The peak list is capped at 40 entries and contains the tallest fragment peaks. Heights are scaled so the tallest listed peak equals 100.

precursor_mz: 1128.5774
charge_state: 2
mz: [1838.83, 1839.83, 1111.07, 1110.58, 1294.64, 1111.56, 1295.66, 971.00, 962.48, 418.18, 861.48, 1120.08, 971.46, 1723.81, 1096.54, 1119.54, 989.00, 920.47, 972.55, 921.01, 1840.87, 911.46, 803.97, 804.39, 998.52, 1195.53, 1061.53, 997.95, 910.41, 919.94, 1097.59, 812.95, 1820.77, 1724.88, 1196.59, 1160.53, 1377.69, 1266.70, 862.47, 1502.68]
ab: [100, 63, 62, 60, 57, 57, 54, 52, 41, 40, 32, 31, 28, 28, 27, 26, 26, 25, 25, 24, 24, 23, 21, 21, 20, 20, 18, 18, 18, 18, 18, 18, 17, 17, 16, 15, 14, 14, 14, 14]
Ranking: {"VSETHTVRGEVVTGTAVDSSPK": 0.99}
Elemental formula: C94H158N28O36
Calculated monoisotopic mass: 2255.1394 Da
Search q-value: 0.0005
Protein match: Carboxysome shell protein (BAE27_10680, A0A1E7YL28)
Location: 368-389
Order not fixed by the main ion series: V1-E3, T4-V7, G9-E10, T15-A16, S19-K22
Fragment matches:
* 418.18 = y4
* 804.39 = y8
* 812.95 = b16^2
* 861.48 = y9
* 862.47 = y9 M+1
* 910.41 = b8
* 919.94 = b18^2
* 962.48 = y10
* 971.00 = y19^2
* 1061.53 = y11
* 1096.54 = b10
* 1097.59 = b10 M+1
* 1119.54 = prec-H2O^2
* 1160.53 = y12
* 1195.53 = b11
* 1196.59 = b11 M+1
* 1294.64 = b12
* 1295.66 = b12 M+1
* 1377.69 = b13-H2O
* 1502.68 = y15
* 1723.81 = b17
* 1724.88 = b17 M+1
* 1838.83 = b18

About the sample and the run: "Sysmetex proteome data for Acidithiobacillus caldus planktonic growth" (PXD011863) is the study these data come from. Sample organism: Acidithiobacillus caldus. Recorded for this sample: material: planktonic cells. Digestion: trypsin. Acquisition was done on LTQ Orbitrap Elite. The fragment scans are low resolution (about ±0.5 m/z).